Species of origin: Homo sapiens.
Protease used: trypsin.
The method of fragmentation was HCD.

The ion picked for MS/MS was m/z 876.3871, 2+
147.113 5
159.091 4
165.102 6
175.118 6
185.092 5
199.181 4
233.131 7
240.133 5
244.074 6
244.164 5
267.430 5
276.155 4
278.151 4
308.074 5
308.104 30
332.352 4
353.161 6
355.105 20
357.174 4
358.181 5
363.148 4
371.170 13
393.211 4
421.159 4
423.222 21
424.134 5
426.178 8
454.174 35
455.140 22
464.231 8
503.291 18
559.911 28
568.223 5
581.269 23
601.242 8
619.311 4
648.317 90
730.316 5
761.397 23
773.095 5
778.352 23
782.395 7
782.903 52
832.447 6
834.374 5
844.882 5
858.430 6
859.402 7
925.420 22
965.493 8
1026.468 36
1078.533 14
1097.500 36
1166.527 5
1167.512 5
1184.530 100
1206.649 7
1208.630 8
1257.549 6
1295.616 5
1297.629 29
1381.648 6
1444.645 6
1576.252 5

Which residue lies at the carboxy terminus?
R = arginine.

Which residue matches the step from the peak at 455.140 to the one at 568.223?
Here the gap is 113.083, a match for leucine or isoleucine (L/I) with its residue mass of 113.084.

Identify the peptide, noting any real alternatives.
FC(cam)M(ox)ISATFC(cam)DSQLR
Assignment confidence: 90%

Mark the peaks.
y10: 1184.530
y9: 1097.500
y8: 1026.468
b2: 308.104
y11: 1297.629
y6: 778.352
y7: 925.420
b3: 455.140
y4: 503.291
y12: 1444.645
y1: 175.118
y10-NH3: 1167.512
y10-H2O: 1166.527
b4: 568.223
int(C(cam)M(ox)I): 421.159